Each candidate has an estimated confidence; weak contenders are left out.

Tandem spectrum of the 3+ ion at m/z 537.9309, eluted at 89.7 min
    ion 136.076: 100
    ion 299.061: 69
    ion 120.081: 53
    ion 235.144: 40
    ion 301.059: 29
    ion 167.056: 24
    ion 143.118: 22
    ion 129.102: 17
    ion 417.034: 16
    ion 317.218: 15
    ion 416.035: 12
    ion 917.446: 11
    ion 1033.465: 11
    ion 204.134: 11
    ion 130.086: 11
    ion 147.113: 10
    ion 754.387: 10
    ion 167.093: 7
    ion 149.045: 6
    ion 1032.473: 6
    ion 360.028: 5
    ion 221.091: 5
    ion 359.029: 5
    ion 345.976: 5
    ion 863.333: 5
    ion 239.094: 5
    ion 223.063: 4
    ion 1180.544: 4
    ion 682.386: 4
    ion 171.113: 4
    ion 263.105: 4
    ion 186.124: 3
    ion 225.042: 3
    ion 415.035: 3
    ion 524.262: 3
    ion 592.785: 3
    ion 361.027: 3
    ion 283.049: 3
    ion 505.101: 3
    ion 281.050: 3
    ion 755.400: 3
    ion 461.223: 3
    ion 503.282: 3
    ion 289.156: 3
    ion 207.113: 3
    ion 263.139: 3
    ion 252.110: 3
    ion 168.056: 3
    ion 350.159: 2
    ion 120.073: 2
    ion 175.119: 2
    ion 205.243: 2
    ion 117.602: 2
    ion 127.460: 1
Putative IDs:
* VYGLFDYGH[Carbamidomethyl]ADLGK [70%]
Precursor neutral mass: 1610.771 Da
Peaks accounted for:
- 136.076: immonium Y
- 120.081: immonium F
- 235.144: a2
- 143.118: int GL-28
- 129.102: y1-18
- 317.218: y3
- 917.446: y8
- 204.134: y2
- 130.086: y1-17
- 147.113: y1
- 754.387: y7
- 1032.473: y9
- 221.091: int YG
- 1180.544: b10
- 171.113: int GL
- 186.124: y2-18
- 503.282: y5
- 263.139: b2
- 252.110: int GH[Carbamidomethyl]

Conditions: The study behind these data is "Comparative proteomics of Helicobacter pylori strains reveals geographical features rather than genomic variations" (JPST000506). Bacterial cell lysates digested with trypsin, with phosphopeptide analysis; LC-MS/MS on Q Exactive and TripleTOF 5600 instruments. Conditions of this sample: organism: Helicobacter pylori. Cleaved with trypsin.